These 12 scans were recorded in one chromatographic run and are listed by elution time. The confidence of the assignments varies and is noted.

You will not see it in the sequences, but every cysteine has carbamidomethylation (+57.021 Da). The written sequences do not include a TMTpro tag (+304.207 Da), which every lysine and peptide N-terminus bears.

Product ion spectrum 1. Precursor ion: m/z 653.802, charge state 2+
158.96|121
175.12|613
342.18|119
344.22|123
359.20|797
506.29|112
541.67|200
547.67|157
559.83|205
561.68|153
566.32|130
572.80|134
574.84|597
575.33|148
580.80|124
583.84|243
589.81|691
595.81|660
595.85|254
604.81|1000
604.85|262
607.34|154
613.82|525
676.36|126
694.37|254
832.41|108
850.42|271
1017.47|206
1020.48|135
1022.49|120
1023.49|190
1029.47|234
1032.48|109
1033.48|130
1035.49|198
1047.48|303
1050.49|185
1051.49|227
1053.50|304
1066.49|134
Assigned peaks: 175.12 y1+; 359.20 y3+; 506.29 b3+; 607.34 b4+; 694.37 b5+; 342.18 y3-NH3+; 676.36 b5-H2O+; 850.42 b7-H3PO4+; 604.81 p-H3PO4++
Ranking:
1) GGSTSSS[+79.9663]PSR (90%)
Molecular formula: C42[13C]7H85N14[15N]2O23P
Theoretical neutral mass: 1305.5887 Da
Explained intensity: 32%
Source protein: Delta(14)-sterol reductase LBR (LBR, Q14739)

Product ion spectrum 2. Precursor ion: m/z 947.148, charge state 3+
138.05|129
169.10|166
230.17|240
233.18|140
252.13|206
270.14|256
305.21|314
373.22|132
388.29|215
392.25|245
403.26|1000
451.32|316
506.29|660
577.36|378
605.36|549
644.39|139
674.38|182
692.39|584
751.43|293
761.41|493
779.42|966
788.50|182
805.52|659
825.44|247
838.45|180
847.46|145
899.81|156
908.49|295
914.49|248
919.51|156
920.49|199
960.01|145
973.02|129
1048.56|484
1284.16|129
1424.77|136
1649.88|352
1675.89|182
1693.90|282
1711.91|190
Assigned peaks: 451.32 y1+; 805.52 y4+; 403.26 y4++; 392.25 b1+; 506.29 b2+; 605.36 b3+; 692.39 b4+; 779.42 b5+; 1048.56 b8+; 788.50 y4-NH3+; 1424.77 y11-H3PO4+; 1693.90 y14-H3PO4+; 847.46 y14-H3PO4++; 674.38 b4-H2O+; 761.41 b5-H2O+; 577.36 a3+; 751.43 a5+; 914.49 p-H3PO4+++; 169.10 int(PA); 252.13 int(PAT-H2O); 270.14 int(PAT); 305.21 cleaved tag
Ranking:
1) SNVSSPATPTASSSSSTT[+79.9663]PTRK (40%)
2) SNVSSPATPTASSSS[+79.9663]STTPTRK (10%)
3) SNVSSPATPTASSSSS[+79.9663]TTPTRK (10%)
4) SNVSSPATPTASSS[+79.9663]SSTTPTRK (10%)
5) another sequence or form (30%)
The doubt is over which residue is modified.

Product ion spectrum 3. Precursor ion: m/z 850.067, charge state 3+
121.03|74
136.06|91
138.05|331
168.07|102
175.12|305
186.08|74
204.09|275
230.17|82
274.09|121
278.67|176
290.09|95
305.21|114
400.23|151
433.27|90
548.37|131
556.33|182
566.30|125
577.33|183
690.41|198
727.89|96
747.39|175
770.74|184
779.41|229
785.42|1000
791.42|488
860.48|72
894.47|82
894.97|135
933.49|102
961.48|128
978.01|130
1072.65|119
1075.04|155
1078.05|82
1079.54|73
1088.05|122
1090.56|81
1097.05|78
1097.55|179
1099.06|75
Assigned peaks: 175.12 y1+; 556.33 y4+; 278.67 y4++; 433.27 b1+; 577.33 b3+; 690.41 b4+; 860.48 b6-H3PO4+; 305.21 cleaved tag
Ranking:
1) QGSITS[+79.9663]PQANEQSVT[+79.9663]PQRR (50%)
2) QGSIT[+79.9663]SPQANEQSVT[+79.9663]PQRR (20%)
3) QGSITS[+79.9663]PQANEQS[+79.9663]VTPQRR (10%)
4) QGSITSPQANEQS[+79.9663]VT[+79.9663]PQRR (5%)
5) another sequence or form (15%)
The doubt is over which residue is modified.
Source protein: Serine/arginine repetitive matrix protein 2 (SRRM2, Q9UQ35)

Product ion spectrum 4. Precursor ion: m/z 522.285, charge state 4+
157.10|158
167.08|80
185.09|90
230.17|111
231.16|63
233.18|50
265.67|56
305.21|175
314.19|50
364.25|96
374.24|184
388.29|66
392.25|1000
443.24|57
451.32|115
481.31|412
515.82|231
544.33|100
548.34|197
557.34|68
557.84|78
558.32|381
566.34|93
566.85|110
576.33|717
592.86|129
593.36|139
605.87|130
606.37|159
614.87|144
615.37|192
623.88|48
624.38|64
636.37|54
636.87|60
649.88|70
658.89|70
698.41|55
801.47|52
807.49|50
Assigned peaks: 451.32 y1+; 481.31 y6++; 392.25 b1+; 576.33 b3+; 515.82 y7-H3PO4++; 566.34 y8-H3PO4++; 614.87 y9-H3PO4++; 558.32 b3-H2O+; 364.25 a1+; 548.34 a3+; 157.10 int(PS-CO); 167.08 int(PS-H2O); 185.09 int(PS); 305.21 cleaved tag; 566.85 y8-H3PO4++ isotope; 615.37 y9-H3PO4++ isotope
Ranking:
1) SPSPSPTS[+79.9663]PGSLRK (95%)
Molecular formula: C75[13C]14H151N20[15N]4O30P
Theoretical neutral mass: 2085.1117 Da
Explained intensity: 68%
Source protein: Serine/threonine-protein kinase DCLK1 (DCLK1, O15075)

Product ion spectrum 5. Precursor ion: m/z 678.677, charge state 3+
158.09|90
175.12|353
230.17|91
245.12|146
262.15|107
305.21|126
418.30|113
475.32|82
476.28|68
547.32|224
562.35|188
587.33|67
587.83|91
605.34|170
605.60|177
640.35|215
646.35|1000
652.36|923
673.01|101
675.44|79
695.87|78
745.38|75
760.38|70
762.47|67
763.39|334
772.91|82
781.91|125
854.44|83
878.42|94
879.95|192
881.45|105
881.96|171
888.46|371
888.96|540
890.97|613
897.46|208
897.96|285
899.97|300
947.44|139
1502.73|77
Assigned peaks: 175.12 y1+; 262.15 y2+; 476.28 y4+; 547.32 y5+; 763.39 y7+; 878.42 y8+; 418.30 b1+; 475.32 b2+; 562.35 b3+; 675.44 b4+; 762.47 b5+; 158.09 y1-NH3+; 245.12 y2-NH3+; 745.38 y7-H2O+; 947.44 y9-H3PO4+; 587.33 b9-H3PO4++; 673.01 p-NH3+++; 305.21 cleaved tag; 587.83 b9-H3PO4++ isotope
Ranking:
1) LGSLSARS[+79.9663]DSEATISR (98%)
Molecular formula: C74[13C]7H142N23[15N]2O33P
Theoretical neutral mass: 2033.0115 Da
Explained intensity: 30%
Source protein: Centrosomal protein of 170 kDa (CEP170, Q5SW79)

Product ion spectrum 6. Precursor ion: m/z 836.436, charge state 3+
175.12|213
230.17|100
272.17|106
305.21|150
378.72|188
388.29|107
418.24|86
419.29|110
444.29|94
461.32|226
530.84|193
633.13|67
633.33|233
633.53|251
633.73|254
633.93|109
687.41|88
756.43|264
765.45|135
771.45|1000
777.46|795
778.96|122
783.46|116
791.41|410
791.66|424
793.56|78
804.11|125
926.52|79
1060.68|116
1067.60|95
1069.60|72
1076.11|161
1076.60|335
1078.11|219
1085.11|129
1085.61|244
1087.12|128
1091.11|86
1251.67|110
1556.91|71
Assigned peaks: 175.12 y1+; 418.24 y4+; 1060.68 y7+; 530.84 y7++; 461.32 b1+; 687.41 b3+; 756.43 b4-H3PO4+; 378.72 b4-H3PO4++; 305.21 cleaved tag
Ranking:
1) RPES[+79.9663]PSEIS[+79.9663]PIKGSVR (65%)
2) RPES[+79.9663]PS[+79.9663]EISPIKGSVR (25%)
The doubt is over which residue is modified.
Source protein: Wings apart-like protein homolog (WAPL, Q7Z5K2)

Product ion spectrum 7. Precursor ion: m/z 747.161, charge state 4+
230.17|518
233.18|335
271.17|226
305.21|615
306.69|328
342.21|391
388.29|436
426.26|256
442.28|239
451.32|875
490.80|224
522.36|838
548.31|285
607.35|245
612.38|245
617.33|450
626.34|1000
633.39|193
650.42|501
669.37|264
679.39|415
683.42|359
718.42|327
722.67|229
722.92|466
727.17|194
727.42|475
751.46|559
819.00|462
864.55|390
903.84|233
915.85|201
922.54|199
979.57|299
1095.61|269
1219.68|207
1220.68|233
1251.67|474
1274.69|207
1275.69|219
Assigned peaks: 451.32 y1+; 522.36 y2+; 650.42 y3+; 751.46 y4+; 864.55 y5+; 979.57 y6+; 819.00 y9++; 1095.61 b7+; 548.31 b7++; 633.39 y3-NH3+; 607.35 b2-NH3+; 1251.67 b9-H3PO4+; 626.34 b9-H3PO4++; 722.67 p-H3PO4++++; 305.21 cleaved tag; 722.92 p-H3PO4++++ isotope
Ranking:
1) RYPSSISSS[+79.9663]PQKDLTQAK (80%)
2) RYPSSISS[+79.9663]SPQKDLTQAK (5%)
The doubt is over which residue is modified.
Source protein: Ubiquitin-associated protein 2-like (UBAP2L, Q14157)

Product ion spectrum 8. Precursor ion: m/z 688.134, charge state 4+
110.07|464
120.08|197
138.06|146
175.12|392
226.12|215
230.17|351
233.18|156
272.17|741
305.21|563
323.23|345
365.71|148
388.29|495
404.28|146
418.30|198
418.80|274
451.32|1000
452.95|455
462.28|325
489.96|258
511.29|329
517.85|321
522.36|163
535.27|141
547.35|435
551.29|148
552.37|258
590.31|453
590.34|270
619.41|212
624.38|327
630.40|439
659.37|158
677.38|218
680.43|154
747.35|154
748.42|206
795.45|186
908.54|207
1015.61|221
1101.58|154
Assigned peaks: 451.32 y1+; 552.37 y2+; 680.43 y3+; 795.45 y4+; 908.54 y5+; 418.30 b1+; 547.35 b5-H3PO4++; 624.38 b7-H3PO4++; 110.07 imm H; 305.21 cleaved tag
Ranking:
1) ISSKS[+79.9663]PGHM[+15.9949]VILDQTK (70%)
2) IS[+79.9663]SKSPGHM[+15.9949]VILDQTK (15%)
3) ISS[+79.9663]KSPGHM[+15.9949]VILDQTK (10%)
The doubt is over which residue is modified.
Source protein: SAFB-like transcription modulator (SLTM, Q9NWH9)

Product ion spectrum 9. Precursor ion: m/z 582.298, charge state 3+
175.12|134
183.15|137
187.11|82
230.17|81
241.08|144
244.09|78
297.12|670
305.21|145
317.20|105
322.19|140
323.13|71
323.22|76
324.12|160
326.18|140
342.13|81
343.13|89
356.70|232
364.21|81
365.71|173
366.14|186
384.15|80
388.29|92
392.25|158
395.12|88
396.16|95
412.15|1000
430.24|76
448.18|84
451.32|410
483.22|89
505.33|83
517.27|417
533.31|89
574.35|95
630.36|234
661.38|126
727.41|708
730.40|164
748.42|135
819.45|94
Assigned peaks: 175.12 y1+; 430.24 y4+; 517.27 y5+; 630.36 y6+; 727.41 y7+; 364.21 y7++; 392.25 b1+; 505.33 b2+; 326.18 y3-NH3+; 574.35 b3-H3PO4+; 661.38 b4-H3PO4+; 748.42 b5-H3PO4+; 819.45 b6-H3PO4+; 305.21 cleaved tag
Ranking:
1) SLS[+79.9663]SSATPLSSPAR (40%)
2) SLSSSAT[+79.9663]PLSSPAR (30%)
3) SLSS[+79.9663]SATPLSSPAR (15%)
4) SLSSS[+79.9663]ATPLSSPAR (15%)
The doubt is over which residue is modified.
Source protein: Proline-rich protein 36 (PRR36, Q9H6K5)

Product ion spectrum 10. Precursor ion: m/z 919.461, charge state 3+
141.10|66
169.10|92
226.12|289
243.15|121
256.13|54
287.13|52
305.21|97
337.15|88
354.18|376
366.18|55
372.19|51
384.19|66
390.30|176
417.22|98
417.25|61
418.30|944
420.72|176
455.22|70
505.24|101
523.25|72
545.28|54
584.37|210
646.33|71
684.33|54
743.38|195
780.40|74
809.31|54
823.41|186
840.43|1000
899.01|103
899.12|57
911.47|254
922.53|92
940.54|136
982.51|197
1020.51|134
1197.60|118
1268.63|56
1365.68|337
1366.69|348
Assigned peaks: 417.22 y4+; 545.28 y5+; 646.33 y6+; 743.38 y7+; 372.19 y7++; 840.43 y8+; 420.72 y8++; 911.47 y9+; 982.51 y10+; 1197.60 y12+; 1268.63 y13+; 1365.68 y14+; 418.30 b1+; 823.41 y8-NH3+; 584.37 b3-H3PO4+; 940.54 b7-H3PO4+; 1020.51 b7-H2O+; 390.30 a1+; 141.10 int(AP-CO); 169.10 int(AP); 226.12 int(PQ); 256.13 int(SAP); 287.13 int(ASQ); 354.18 int(PQQ); 384.19 int(SAPQ); 455.22 int(PASQA); 305.21 cleaved tag; 1366.69 y14+ isotope
Ranking:
1) LPS[+79.9663]PTSAPQQPASQAAPPTQGQGR (90%)
2) LPSPT[+79.9663]SAPQQPASQAAPPTQGQGR (5%)
The doubt is over which residue is modified.
Molecular formula: C108[13C]7H188N33[15N]2O41P
Theoretical neutral mass: 2755.3615 Da
Explained intensity: 86%
Source protein: Synapsin-1 (SYN1, P17600)

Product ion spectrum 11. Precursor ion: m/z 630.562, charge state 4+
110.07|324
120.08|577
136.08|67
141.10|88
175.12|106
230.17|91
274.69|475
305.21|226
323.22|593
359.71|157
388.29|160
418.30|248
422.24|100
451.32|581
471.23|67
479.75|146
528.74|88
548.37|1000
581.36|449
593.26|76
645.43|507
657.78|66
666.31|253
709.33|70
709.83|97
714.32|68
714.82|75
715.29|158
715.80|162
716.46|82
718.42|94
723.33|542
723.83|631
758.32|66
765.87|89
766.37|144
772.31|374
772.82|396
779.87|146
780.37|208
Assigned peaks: 451.32 y1+; 548.37 y2+; 274.69 y2++; 645.43 y3+; 323.22 y3++; 716.46 y4+; 471.23 b5++; 528.74 b6++; 593.26 b7++; 657.78 b8++; 715.29 b9++; 772.31 b10++; 422.24 b5-H3PO4++; 479.75 b6-H3PO4++; 666.31 b9-H3PO4++; 723.33 b10-H3PO4++; 779.87 b11-H3PO4++; 120.08 imm F; 305.21 cleaved tag; 715.80 b9++ isotope; 723.83 b10-H3PO4++ isotope; 772.82 b10++ isotope; 780.37 b11-H3PO4++ isotope
Ranking:
1) RT[+79.9663]PSDDEEDNLFAPPK (65%)
2) RTPS[+79.9663]DDEEDNLFAPPK (35%)
The doubt is over which residue is modified.

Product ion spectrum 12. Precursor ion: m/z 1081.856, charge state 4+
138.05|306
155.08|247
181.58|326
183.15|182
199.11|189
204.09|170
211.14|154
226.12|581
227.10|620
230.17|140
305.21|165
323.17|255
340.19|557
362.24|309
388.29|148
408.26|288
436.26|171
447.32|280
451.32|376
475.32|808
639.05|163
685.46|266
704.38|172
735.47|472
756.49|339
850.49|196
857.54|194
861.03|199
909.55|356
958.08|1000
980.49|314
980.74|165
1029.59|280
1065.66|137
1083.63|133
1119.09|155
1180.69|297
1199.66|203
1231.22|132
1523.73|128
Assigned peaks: 451.32 y1+; 735.47 y4+; 362.24 b1+; 475.32 b2+; 685.46 b4+; 756.49 b5+; 857.54 b6+; 1029.59 b8+; 1523.73 b12+; 1199.66 b10-H3PO4+; 447.32 a2+; 226.12 int(PGA); 323.17 int(PGAP); 340.19 int(PEL); 436.26 int(PGAPL); 305.21 cleaved tag
Ranking:
1) GIPLATGDTS[+79.9663]PEPELLPGAPLPPPKEVINGNIK (75%)
2) GIPLATGDT[+79.9663]SPEPELLPGAPLPPPKEVINGNIK (15%)
The doubt is over which residue is modified.
Source protein: Eukaryotic translation initiation factor 3 subunit G (EIF3G, O75821)

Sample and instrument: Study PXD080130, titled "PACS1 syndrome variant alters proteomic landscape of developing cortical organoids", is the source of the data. Sample species: Homo sapiens. Organoids were sonicated and digested with trypsin on S-Traps, then labelled in five TMTpro 16-plexes with a pooled reference channel. Peptides were split for high-pH reverse-phase fractionation (8 fractions) and Fe-NTA phosphopeptide enrichment (5 fractions), then analysed on an Orbitrap Fusion Lumos. Recorded for this sample: material: cortical organoids. The digesting enzyme was trypsin. The measurements used Orbitrap Fusion Lumos as the mass spectrometer and HCD for fragmentation.